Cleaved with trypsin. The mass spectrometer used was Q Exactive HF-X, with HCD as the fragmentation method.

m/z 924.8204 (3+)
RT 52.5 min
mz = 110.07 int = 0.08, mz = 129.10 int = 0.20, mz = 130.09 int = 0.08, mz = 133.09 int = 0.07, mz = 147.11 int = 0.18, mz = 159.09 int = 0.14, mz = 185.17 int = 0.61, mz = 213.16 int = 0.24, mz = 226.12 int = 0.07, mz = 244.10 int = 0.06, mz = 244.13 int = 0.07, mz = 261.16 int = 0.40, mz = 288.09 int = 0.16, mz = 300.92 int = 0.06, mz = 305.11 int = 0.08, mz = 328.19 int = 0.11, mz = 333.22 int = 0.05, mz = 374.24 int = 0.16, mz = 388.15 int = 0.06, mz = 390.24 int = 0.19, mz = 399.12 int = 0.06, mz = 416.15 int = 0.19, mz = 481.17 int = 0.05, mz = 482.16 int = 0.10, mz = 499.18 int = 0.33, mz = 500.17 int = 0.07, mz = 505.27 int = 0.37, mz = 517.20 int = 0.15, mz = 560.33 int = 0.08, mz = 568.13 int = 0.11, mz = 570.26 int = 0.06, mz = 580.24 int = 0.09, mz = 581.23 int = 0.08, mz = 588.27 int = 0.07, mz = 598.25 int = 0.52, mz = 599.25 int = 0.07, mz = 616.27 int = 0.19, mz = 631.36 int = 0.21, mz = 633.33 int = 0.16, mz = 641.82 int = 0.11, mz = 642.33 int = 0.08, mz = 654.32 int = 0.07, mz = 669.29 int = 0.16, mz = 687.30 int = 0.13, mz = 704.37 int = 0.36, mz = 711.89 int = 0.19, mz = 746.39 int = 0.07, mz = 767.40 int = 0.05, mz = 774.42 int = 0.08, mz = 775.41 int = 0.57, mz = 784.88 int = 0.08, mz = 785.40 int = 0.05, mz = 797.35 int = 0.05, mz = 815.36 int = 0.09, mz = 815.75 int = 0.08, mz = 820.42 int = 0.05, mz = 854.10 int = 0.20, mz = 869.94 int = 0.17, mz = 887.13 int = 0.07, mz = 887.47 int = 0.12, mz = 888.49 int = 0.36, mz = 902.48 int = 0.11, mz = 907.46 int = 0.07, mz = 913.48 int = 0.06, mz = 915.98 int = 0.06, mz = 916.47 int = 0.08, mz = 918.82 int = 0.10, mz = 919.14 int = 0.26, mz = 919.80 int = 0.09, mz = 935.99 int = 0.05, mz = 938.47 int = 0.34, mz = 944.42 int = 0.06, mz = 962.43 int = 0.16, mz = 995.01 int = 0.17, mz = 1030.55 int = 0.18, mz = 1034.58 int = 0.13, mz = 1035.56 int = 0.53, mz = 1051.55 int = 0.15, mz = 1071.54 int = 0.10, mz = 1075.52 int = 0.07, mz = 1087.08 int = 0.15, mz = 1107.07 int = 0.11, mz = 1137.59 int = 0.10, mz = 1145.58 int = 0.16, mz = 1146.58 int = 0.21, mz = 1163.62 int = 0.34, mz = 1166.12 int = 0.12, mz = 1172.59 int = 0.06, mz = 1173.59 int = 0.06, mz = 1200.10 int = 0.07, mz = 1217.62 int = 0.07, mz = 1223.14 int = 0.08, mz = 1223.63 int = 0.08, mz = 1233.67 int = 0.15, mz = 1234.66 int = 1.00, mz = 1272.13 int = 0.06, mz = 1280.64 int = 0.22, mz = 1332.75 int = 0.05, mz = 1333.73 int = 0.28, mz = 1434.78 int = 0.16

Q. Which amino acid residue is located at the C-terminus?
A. K = lysine.

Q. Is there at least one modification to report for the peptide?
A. Modifications to report: none.

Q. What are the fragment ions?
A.
110.07	immonium H
129.10	y1-H2O
130.09	y1-NH3
147.11	y1
159.09	immonium W
185.17	a2
213.16	b2
244.10	int DGA
244.13	y2-NH3
261.16	y2
328.19	b3
374.24	y3
388.15	int DNGT
560.33	y4
631.36	y5
641.82	y12++
654.32	b7-NH3
746.39	y6
767.40	b8-NH3
784.88	y15++
854.10	y25+++
869.94	y17++
887.13	y26+++
902.48	y8
918.82	prec-H2O+++
919.14	prec-NH3+++
935.99	b19++
938.47	y18++
995.01	y19++
1030.55	y10
1034.58	b10
1051.55	y20++
1071.54	b22++
1087.08	y21++
1107.07	b23++
1137.59	y22++
1145.58	y11
1146.58	y11 M+1
1166.12	y23++
1200.10	b24++
1223.14	y24++
1272.13	y25-NH3++
1280.64	y25++

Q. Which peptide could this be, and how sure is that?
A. {"LVDNGTALIHGITGQHDGAGVDAWINK": 0.99}